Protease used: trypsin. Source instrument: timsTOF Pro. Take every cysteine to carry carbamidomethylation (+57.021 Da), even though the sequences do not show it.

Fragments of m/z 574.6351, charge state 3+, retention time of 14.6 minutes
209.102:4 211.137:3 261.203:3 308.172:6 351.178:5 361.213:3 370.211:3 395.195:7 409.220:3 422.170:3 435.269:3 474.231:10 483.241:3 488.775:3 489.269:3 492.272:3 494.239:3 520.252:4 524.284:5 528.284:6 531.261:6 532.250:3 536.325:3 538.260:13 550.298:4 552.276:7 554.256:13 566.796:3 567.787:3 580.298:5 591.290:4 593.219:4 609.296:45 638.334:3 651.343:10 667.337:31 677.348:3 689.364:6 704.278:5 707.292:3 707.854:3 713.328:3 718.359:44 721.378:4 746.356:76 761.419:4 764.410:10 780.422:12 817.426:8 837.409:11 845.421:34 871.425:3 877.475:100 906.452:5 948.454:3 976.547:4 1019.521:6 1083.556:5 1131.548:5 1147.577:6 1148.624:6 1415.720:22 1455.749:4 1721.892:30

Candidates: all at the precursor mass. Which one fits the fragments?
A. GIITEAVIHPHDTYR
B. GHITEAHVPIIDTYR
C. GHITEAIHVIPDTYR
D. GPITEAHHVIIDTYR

Answer: B, GHITEAHVPIIDTYR.

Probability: 0.99
Peak annotations: 209.102 is int(AH) | 308.172 is b3 | 409.220 is b4 | 488.775 is y8^2+ | 520.252 is b5-H2O | 528.284 is b10^2+ | 538.260 is b5 | 554.256 is y4 | 591.290 is b6-H2O | 609.296 is b6 | 667.337 is y5 | 718.359 is a7 | 746.356 is b7 | 764.410 is y13^2+ | 780.422 is y6 | 817.426 is a8 | 845.421 is b8 | 877.475 is y7 | 976.547 is y8 | 1721.892 is prec